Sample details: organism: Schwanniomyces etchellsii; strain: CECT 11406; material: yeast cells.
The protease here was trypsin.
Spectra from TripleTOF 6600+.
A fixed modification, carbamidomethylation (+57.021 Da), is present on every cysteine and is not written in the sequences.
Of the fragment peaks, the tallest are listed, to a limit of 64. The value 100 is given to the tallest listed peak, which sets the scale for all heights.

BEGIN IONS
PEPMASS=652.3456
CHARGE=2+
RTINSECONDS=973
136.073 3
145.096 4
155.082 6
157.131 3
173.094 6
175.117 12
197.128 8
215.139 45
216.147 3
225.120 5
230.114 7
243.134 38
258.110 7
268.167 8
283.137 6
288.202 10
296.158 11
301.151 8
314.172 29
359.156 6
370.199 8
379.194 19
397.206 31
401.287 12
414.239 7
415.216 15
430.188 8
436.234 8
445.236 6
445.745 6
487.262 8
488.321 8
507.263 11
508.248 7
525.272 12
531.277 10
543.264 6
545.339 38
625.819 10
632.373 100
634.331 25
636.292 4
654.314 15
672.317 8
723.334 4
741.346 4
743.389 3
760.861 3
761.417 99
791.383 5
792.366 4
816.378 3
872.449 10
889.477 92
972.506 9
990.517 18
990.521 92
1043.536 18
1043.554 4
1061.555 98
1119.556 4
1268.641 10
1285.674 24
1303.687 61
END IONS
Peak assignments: y(6) (632.37) | y(7) (761.42) | y(10) (1061.56) | y(8) (889.48) | y(9) (990.52) | p (1303.69) | a(2) (215.14) | b(2) (243.13) | y(5) (545.34) | b(4)-18 (397.21) | b(3) (314.17) | b(4) (415.22) | b(6)-18 (654.31) | y(3) (401.29) | b(5)-18 (525.27) | y(1) (175.12) | b(3)-18 (296.16) | y(2) (288.20) | y(10)^2+ (531.28) | y(8)-17 (872.45) | y(9)-18 (972.51) | y(8)-18^2+ (436.23) | int. ATQ (301.15) | y(4) (488.32) | b(6) (672.32) | int. TQ (230.11) | int. QE (258.11) | int. AT-18 (155.08) | int. AT (173.09) | int. TQE (359.16) | y(8)^2+ (445.24) | b(2)-18 (225.12) | int. AT-28 (145.10) | b(7)-18 (741.35) | y(10)-18 (1043.55) | b(8) (816.38)
Suggested sequence: ELATQESGSLLR (99%)
Modified residues: none
Formula: C54H94N16O21
Monoisotopic mass: 1302.6779 Da
Error: -1.0 ppm
Matched intensity: 79%
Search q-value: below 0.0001
Order not shown by the fragments: E1-L2